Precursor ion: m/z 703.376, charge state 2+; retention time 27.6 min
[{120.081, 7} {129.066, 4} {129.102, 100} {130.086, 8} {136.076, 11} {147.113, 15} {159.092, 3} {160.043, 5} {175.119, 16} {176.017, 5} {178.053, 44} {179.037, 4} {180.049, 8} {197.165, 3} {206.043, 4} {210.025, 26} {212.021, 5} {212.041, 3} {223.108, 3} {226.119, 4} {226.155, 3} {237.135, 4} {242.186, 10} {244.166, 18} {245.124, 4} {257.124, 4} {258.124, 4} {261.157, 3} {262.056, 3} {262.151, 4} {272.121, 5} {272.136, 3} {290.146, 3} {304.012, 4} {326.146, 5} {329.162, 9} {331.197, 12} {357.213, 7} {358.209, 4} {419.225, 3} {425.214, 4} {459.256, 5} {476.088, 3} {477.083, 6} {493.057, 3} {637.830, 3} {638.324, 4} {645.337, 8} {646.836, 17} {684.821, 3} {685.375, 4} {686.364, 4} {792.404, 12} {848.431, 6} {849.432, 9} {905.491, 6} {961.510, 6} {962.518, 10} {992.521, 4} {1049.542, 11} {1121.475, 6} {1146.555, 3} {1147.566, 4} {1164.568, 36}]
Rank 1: LKDGSLFWQSPK
Confidence: very high, 99%
Modified residues: none; Formula: C66H100N16O18; Explained intensity: 52%; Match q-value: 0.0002; Protein: Ubiquitin-like modifier-activating enzyme 6 (UBA6, A0AVT1); Measured neutral mass: 1404.737 Da
What each peak is:
[{120.081, 7} [F immonium] {129.066, 4} [?] {129.102, 100} [y1-H2O] {130.086, 8} [y1-NH3] {136.076, 11} [?] {147.113, 15} [y1] {159.092, 3} [W immonium] {160.043, 5} [?] {175.119, 16} [?] {176.017, 5} [?] {178.053, 44} [?] {179.037, 4} [?] {180.049, 8} [?] {197.165, 3} [?] {206.043, 4} [?] {210.025, 26} [?] {212.021, 5} [?] {212.041, 3} [?] {223.108, 3} [?] {226.119, 4} [?] {226.155, 3} [y2-H2O] {237.135, 4} [?] {242.186, 10} [b2] {244.166, 18} [y2] {245.124, 4} [?] {257.124, 4} [?] {258.124, 4} [?] {261.157, 3} [?] {262.056, 3} [?] {262.151, 4} [?] {272.121, 5} [?] {272.136, 3} [?] {290.146, 3} [?] {304.012, 4} [?] {326.146, 5} [?] {329.162, 9} [?] {331.197, 12} [y3] {357.213, 7} [b3] {358.209, 4} [?] {419.225, 3} [?] {425.214, 4} [?] {459.256, 5} [y4] {476.088, 3} [?] {477.083, 6} [?] {493.057, 3} [?] {637.830, 3} [y11-H2O++] {638.324, 4} [y11-NH3++] {645.337, 8} [y5] {646.836, 17} [y11++] {684.821, 3} [?] {685.375, 4} [?] {686.364, 4} [?] {792.404, 12} [y6] {848.431, 6} [?] {849.432, 9} [?] {905.491, 6} [y7] {961.510, 6} [?] {962.518, 10} [?] {992.521, 4} [y8] {1049.542, 11} [y9] {1121.475, 6} [?] {1146.555, 3} [y10-H2O] {1147.566, 4} [y10-H2O 13C] {1164.568, 36} [y10]]
Likely co-fragmented peptide: AGQSVIGLQMGTNK, charge 2, m/z 702.37; its peaks: b2 129.066, b3 257.124, y2 261.157, y4 419.225, y8 848.431, y9 961.510

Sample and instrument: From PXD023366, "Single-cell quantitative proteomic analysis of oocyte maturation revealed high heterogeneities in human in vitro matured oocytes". Sample organism: Homo sapiens. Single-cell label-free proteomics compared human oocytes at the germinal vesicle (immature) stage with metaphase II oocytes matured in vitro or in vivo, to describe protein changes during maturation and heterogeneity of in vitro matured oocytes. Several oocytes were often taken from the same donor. Sample conditions: material: oocyte (single cell); time: metaphase II; treatment: in vitro maturation. Protease: trypsin. How were the spectra acquired? On Q Exactive HF, using HCD.